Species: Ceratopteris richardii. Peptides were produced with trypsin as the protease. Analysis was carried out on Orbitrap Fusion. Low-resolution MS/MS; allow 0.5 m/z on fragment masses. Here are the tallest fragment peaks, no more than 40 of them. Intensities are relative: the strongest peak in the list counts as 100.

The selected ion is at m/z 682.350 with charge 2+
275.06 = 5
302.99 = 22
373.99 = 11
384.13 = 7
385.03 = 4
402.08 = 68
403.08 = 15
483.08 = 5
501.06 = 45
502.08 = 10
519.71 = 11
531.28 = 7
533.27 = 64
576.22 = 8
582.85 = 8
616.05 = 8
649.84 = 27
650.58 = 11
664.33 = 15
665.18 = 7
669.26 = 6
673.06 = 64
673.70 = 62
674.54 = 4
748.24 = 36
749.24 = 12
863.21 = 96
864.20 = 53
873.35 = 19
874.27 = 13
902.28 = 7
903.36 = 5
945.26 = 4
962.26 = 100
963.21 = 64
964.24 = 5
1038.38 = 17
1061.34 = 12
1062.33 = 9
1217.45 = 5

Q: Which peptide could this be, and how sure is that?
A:
1) [Acetyl]-M[Oxidation]LVVDPYNNLK, firm

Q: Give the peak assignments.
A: y8 962.26, y7 863.21, b3 402.08, precursor-H2O++ 673.06, y8 13C 963.21, y7 13C 864.20, b4 501.06, y6 748.24, b2 302.99, b3 13C 403.08, y6 13C 749.24, y9 1061.34, a3 or y3 373.99, b4 13C 502.08, y9 13C 1062.33, b5 616.05, b3-H2O 384.13, y9++ 531.28, b10 1217.45, a2 275.06, b4-H2O 483.08, y8-NH3 945.26

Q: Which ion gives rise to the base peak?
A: That's y8 at m/z 962.26, in other words the last 8 residues (VDPYNNLK), charge 1+.

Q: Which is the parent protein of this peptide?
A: Ribulose bisphosphate carboxylase small subunit, chloroplastic (RBCS, A0A8T2U4L6), residues 59 to 69.